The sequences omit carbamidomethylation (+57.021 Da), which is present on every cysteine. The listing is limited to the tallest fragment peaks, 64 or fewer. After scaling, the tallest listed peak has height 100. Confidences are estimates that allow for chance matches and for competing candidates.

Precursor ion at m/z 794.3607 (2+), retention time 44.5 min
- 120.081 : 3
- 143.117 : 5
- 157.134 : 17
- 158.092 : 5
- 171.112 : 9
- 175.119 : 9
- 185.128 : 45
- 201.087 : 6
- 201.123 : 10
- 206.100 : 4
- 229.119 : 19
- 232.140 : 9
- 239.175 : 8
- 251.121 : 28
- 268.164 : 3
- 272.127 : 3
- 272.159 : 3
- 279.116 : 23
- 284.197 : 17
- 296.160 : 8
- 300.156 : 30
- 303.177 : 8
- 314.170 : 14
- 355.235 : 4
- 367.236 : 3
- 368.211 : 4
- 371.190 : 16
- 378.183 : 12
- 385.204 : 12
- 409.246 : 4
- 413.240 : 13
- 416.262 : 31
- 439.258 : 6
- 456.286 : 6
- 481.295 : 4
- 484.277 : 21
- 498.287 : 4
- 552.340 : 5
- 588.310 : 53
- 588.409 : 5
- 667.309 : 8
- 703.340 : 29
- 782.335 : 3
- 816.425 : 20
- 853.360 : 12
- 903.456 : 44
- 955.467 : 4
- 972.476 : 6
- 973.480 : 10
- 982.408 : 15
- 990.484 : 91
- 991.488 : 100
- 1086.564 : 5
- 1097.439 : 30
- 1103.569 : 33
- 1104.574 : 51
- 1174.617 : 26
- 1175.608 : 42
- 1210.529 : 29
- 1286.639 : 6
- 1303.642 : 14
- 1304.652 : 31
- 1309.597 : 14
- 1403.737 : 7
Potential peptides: {"MFVLDEADEM[Dioxidation]LSR": 0.85}
Modified residues: dioxidation on M10 | Molecular formula: C66H106N16O25S2 | Monoisotopic mass: 1586.6956 Da | Error: +7.1 ppm | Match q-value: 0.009 | Precursor neutral mass: 1586.707 Da
Annotation:
- 120.081 : 3 = immonium F
- 143.117 : 5 = unknown
- 157.134 : 17 = unknown
- 158.092 : 5 = y1-NH3
- 171.112 : 9 = unknown
- 175.119 : 9 = y1
- 185.128 : 45 = unknown
- 201.087 : 6 = unknown
- 201.123 : 10 = unknown
- 206.100 : 4 = unknown
- 229.119 : 19 = unknown
- 232.140 : 9 = unknown
- 239.175 : 8 = unknown
- 251.121 : 28 = a2
- 268.164 : 3 = unknown
- 272.127 : 3 = unknown
- 272.159 : 3 = unknown
- 279.116 : 23 = b2
- 284.197 : 17 = unknown
- 296.160 : 8 = unknown
- 300.156 : 30 = unknown
- 303.177 : 8 = unknown
- 314.170 : 14 = unknown
- 355.235 : 4 = unknown
- 367.236 : 3 = unknown
- 368.211 : 4 = unknown
- 371.190 : 16 = unknown
- 378.183 : 12 = b3
- 385.204 : 12 = unknown
- 409.246 : 4 = unknown
- 413.240 : 13 = unknown
- 416.262 : 31 = unknown
- 439.258 : 6 = unknown
- 456.286 : 6 = unknown
- 481.295 : 4 = unknown
- 484.277 : 21 = unknown
- 498.287 : 4 = unknown
- 552.340 : 5 = unknown
- 588.310 : 53 = unknown
- 588.409 : 5 = unknown
- 667.309 : 8 = y5
- 703.340 : 29 = unknown
- 782.335 : 3 = y6
- 816.425 : 20 = unknown
- 853.360 : 12 = y7
- 903.456 : 44 = unknown
- 955.467 : 4 = unknown
- 972.476 : 6 = unknown
- 973.480 : 10 = unknown
- 982.408 : 15 = y8
- 990.484 : 91 = unknown
- 991.488 : 100 = unknown
- 1086.564 : 5 = unknown
- 1097.439 : 30 = y9
- 1103.569 : 33 = unknown
- 1104.574 : 51 = unknown
- 1174.617 : 26 = unknown
- 1175.608 : 42 = unknown
- 1210.529 : 29 = y10
- 1286.639 : 6 = unknown
- 1303.642 : 14 = unknown
- 1304.652 : 31 = unknown
- 1309.597 : 14 = y11
- 1403.737 : 7 = unknown

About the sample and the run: The biological material was derived from Homo sapiens. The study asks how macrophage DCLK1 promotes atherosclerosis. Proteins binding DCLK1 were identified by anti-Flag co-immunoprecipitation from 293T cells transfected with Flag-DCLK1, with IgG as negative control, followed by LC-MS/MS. Conditions of this sample: strain: HEK293T; material: cell lysate immunoprecipitate; genotype: Flag-DCLK1 overexpression; extract: co-immunoprecipitation. Cleaved with trypsin. Instrument: Q Exactive Plus; fragmentation: HCD.